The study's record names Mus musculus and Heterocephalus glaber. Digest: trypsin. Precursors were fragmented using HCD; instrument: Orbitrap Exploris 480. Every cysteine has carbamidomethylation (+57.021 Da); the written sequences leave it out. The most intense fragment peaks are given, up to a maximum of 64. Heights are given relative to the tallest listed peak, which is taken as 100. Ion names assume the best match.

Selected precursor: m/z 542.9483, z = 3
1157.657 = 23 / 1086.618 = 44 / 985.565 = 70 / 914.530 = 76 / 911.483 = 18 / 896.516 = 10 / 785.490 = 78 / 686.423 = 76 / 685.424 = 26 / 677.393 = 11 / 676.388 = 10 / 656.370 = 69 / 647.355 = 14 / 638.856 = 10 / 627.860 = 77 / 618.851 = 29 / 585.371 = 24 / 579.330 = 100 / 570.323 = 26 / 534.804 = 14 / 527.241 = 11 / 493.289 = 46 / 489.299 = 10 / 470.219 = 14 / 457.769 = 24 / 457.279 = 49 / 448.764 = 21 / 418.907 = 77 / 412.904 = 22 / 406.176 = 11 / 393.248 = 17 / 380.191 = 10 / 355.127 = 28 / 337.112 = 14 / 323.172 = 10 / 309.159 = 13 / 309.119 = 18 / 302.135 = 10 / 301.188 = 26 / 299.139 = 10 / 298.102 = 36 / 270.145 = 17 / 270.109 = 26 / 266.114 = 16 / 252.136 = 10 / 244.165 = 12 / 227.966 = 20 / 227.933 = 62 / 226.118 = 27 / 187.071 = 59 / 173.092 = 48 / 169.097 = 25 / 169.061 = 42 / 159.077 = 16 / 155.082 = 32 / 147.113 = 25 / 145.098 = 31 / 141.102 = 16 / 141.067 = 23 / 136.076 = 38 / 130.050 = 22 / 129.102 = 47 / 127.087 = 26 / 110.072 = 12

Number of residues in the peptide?
Its length is 17 residues.

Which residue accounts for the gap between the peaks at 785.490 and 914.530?
gap=129.040; residue=glutamate (E); residue mass=129.043

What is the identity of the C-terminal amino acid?
Lysine [K].

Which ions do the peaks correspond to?
ion	m/z
y1	147.113
y2	244.165
y3	301.188
y5	457.279
y6	585.371
y7	686.423
y8	785.490
y8²⁺	393.248
y9	914.530
y9²⁺	457.769
y10	985.565
y10²⁺	493.289
y11	1086.618
y12	1157.657
y12²⁺	579.330
y13²⁺	627.860
y14²⁺	656.370
b2	187.071
y1-H2O	129.102
y9-H2O	896.516
y9-H2O²⁺	448.764
y11-H2O²⁺	534.804
y12-H2O²⁺	570.323
y13-H2O²⁺	618.851
y14-H2O²⁺	647.355
b2-H2O	169.061
b3-H2O	298.102
b4-H2O	355.127
a2	159.077
int. GP-CO	127.087
int. PA-CO	141.102
int. AT-CO	145.098
int. GP	155.082
int. PA	169.097
int. AT	173.092
int. GPA	226.118
int. PAT-H2O	252.136
int. PAT	270.145
int. TAE	302.135

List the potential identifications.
{"EGEGPATAEVTKGVGPK": 0.99}

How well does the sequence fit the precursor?
The m/z should be 542.9493 in theory, so the error is -1.8 ppm.